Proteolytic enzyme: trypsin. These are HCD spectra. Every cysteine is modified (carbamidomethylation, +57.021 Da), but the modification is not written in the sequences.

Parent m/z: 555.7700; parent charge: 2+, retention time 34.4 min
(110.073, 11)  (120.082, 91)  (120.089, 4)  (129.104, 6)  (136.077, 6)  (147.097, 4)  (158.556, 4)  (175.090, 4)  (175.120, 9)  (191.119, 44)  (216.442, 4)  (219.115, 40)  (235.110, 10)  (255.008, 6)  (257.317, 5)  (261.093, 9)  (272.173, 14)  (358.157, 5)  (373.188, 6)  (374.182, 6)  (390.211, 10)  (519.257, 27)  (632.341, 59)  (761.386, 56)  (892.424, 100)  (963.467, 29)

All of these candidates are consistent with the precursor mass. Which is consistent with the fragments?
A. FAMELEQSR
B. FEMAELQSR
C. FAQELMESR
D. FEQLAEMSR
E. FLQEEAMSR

A, namely FAMELEQSR. Matching b and y ions: 8 for A, 4 for B, 4 for C, 2 for D and 2 for E.

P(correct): 99%
Peak identities:
F immonium 120.082
y1 175.120
a2 191.119
b2 219.115
internal ME 261.093
y3-NH3 373.188
y3 390.211
y4 519.257
y5 632.341
y6 761.386
y7 892.424
y8 963.467